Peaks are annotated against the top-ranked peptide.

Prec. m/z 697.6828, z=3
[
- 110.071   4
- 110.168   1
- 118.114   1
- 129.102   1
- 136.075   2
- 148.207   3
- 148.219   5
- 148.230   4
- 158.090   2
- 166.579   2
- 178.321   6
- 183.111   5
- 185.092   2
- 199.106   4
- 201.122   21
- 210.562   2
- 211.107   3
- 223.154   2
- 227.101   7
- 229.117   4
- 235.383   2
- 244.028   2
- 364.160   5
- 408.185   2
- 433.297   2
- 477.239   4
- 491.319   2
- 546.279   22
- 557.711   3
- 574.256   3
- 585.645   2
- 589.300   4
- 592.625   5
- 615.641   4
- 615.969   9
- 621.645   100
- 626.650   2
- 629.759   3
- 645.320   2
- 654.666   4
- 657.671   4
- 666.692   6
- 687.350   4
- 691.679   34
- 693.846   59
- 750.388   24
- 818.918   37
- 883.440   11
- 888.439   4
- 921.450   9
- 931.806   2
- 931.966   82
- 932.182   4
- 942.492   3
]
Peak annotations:
y6	687.35
y8	921.45
y11++	645.32
y12++	693.85
y13++	750.39
y14++	818.92
y15++	883.44
y16++	931.97
y16+++	621.65
y17+++	654.67
b2	229.12
y1-NH3	158.09
b2-H2O	211.11
b5-H2O	574.26
a2	201.12
precursor-H2O+++	691.68
PE-CO internal	199.11
PE internal	227.10
PEH internal	364.16
immonium H	110.07
immonium Y	136.08
What it could be: {"EVPEHIPRPDYANNVQGR": "90%"}
PTMs: none; Formula: C90H139N29O29; Mass error: -1.3 ppm; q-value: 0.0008; Observed mass: 2090.027 Da

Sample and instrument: Species in the dataset: Yarrowia lipolytica and Rhodotorula toruloides. Recorded for this sample: strain: IFO0880; material: cells; method: label-free data-dependent acquisition, Orbitrap Fusion Lumos. Enzyme: trypsin. Peptides were fragmented with HCD.